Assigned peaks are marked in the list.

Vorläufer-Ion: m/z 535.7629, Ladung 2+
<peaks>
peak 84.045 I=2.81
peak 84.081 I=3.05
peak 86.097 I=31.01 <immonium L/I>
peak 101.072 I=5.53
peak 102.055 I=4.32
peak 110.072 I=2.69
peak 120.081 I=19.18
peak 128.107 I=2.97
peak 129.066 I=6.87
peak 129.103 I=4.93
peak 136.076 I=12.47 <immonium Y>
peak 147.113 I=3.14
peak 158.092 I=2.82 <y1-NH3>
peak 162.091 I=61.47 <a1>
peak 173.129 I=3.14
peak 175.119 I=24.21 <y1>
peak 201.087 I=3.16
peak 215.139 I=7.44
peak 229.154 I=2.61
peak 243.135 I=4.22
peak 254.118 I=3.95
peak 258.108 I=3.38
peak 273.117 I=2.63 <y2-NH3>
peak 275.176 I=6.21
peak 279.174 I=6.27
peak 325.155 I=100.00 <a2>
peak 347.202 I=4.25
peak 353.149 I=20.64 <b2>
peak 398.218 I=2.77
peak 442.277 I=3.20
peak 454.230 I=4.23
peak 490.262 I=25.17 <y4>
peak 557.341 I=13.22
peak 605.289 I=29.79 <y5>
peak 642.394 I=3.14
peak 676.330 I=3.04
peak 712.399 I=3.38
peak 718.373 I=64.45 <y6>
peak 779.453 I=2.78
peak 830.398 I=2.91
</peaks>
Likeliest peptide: (+26)-YYLDSLDR - more likely than not

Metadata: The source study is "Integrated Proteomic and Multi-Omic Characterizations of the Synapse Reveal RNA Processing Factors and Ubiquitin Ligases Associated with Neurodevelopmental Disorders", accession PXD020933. The study's record names Homo sapiens and Mus musculus. Conditions of this sample: strain: hiPSC-derived induced neurons; material: induced neurons; time: 3 weeks; extract: postsynaptic density fraction. The protein sample was treated with trypsin for digestion. Acquired on Q Exactive with HCD.